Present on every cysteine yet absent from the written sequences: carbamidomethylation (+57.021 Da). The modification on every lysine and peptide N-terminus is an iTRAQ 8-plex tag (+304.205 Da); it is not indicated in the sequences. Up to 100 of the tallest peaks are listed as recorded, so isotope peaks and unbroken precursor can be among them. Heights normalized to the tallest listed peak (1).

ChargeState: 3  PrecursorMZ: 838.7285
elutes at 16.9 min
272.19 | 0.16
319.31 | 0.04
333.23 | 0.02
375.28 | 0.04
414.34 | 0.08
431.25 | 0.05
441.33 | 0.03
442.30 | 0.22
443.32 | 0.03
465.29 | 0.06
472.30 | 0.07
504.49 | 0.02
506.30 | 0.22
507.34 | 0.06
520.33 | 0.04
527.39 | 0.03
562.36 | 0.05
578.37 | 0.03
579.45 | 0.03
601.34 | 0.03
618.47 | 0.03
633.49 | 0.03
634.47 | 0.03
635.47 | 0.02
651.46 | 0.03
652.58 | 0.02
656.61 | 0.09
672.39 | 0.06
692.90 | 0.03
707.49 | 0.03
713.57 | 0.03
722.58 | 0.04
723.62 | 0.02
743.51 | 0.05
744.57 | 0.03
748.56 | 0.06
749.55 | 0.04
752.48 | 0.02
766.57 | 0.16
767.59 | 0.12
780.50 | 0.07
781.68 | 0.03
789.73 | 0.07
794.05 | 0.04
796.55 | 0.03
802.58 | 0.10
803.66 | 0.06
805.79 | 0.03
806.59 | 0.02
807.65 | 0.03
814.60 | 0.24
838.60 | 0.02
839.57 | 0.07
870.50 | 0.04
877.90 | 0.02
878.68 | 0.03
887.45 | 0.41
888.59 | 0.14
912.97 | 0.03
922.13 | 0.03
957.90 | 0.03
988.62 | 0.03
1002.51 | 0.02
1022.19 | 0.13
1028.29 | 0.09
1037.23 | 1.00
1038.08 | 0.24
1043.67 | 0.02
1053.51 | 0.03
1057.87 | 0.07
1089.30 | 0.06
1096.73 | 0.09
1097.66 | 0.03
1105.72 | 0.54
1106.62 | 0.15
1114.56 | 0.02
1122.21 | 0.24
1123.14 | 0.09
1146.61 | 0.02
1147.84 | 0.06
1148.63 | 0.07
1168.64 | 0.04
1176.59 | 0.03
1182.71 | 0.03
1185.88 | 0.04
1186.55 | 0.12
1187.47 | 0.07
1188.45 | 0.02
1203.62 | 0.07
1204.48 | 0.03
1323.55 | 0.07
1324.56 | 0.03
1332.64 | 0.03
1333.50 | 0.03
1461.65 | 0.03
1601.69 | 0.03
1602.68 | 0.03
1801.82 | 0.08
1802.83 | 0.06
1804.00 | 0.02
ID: HPSARAEEEGGSDGSAAEAEPR
Estimated confidence: very high
PTMs: only the fixed ones; Elemental formula: C94[13C]7H160N33[15N]O41; Monoisotopic mass: 2513.1685 Da; Mass error: -1.9 ppm; Share of listed intensity explained: 47%; Bond coverage: 14 of 21; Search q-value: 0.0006; From protein: Eukaryotic translation initiation factor 3 subunit B (Eif3b, Q4G061); Position in protein: 103-124; Order not fixed by the main ion series: S3-E7, G14-S15, A19-E20, P21-R22
Marked peaks:
272.19	y2
414.34	a1
442.30	b1
443.32	b1 M+1
472.30	y4
601.34	y5
656.61	b9++
672.39	y6
713.57	b11++
743.51	y7
814.60	b13++
887.45	y9
888.59	y9 M+1
922.13	b16++
988.62	y20++
1002.51	y10
1022.19	b18++
1028.29	y21-H2O++ or y21-NH3++
1037.23	y21++
1053.51	b7
1122.21	b20++
1146.61	y12
1182.71	b8
1186.55	y13-NH3
1187.47	y13-NH3 M+1
1203.62	y13
1204.48	y13 M+1
1332.64	y14
1333.50	y14 M+1
1461.65	y15

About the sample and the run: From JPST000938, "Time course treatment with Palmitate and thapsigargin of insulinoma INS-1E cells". The sample was obtained from Rattus rattus. Sample conditions: material: INS-1E insulinoma cells; strain: INS-1E. Enzymatic digestion was performed using trypsin. The instrument was LTQ Orbitrap Velos, and the fragmentation method was CID. Fragment masses are of low resolution, good to about 0.5 m/z.